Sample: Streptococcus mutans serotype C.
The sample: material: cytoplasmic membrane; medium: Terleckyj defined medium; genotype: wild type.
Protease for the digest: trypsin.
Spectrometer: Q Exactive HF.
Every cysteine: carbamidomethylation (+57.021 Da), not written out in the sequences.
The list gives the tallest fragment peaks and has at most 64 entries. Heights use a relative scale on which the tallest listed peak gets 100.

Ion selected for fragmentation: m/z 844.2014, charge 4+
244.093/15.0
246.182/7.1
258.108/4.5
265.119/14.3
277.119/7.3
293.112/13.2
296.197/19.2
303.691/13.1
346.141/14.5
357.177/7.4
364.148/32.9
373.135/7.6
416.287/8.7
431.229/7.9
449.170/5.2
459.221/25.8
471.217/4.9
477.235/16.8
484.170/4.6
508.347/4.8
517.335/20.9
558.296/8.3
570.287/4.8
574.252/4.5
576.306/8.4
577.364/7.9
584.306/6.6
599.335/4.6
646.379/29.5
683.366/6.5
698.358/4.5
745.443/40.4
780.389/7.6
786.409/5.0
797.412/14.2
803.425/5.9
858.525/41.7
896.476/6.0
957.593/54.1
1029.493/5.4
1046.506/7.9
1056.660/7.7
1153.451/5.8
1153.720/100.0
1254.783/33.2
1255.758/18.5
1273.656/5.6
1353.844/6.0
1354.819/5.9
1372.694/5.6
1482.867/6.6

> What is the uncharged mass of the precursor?
3372.776 Da. Working: subtract the proton mass 1.00728 from the m/z, then multiply by 4.

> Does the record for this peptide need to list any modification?
No, there is none to report.

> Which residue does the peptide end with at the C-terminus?
Lysine, symbol K.

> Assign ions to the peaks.
m/z 246.182: y2 +VK
m/z 416.287: y4 +GI
m/z 517.335: y5 +T
m/z 646.379: y6 +E
m/z 745.443: y7 +V
m/z 858.525: y8 +L
m/z 957.593: y9 +V
m/z 1056.660: y10 +V
m/z 1153.720: y11 +P
m/z 577.364: y11++
m/z 1254.783: y12 +T
m/z 1353.844: y13 +V
m/z 1482.867: y14 +E
m/z 293.112: b2 +EY
m/z 364.148: b3 +A
m/z 477.235: b4 +L
m/z 576.306: b5 +V
m/z 803.425: b7 +NL
m/z 1046.506: b9 +DQ
m/z 1273.656: b11 +LN
m/z 1372.694: b12 +V
m/z 346.141: b3-H2O
m/z 459.221: b4-H2O
m/z 558.296: b5-H2O
m/z 786.409: b7-NH3
m/z 1029.493: b9-NH3
m/z 265.119: a2
m/z 244.093: int(DQ)
m/z 258.108: int(GAE)
m/z 277.119: int(FE)
m/z 296.197: int(PVV)
m/z 357.177: int(LDQ)
m/z 373.135: int(EDGA)
m/z 449.170: int(FEDG)
m/z 471.217: int(NLDQ)
m/z 508.347: int(PVVLV)

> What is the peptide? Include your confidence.
EYALVNLDQLNVFEDGAEVTPVVLVETGIVK
Posterior probability: 99%